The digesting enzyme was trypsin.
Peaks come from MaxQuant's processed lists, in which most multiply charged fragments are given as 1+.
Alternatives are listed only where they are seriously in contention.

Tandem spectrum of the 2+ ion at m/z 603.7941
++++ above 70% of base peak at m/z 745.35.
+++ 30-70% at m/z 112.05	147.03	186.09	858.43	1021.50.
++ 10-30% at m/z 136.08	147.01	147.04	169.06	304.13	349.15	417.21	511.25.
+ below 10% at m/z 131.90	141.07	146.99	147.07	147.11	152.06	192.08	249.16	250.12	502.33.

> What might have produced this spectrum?
ANYLY(+79.97)ELLK
Confidence: 99%
Lower-ranked matches: nothing close

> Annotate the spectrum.
745.35: y5 | 858.43: y6 | 1021.50: y7 | 186.09: b2 | 136.08: Y immonium | 169.06: b2-17 | 511.25: y7(2+) | 349.15: b3 | 502.33: y4 | 147.11: y1

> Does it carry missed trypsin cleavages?
No, none.

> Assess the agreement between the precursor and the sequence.
The computed m/z is 603.7939; the error is therefore +0.3 ppm.

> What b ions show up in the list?
b2 and b3.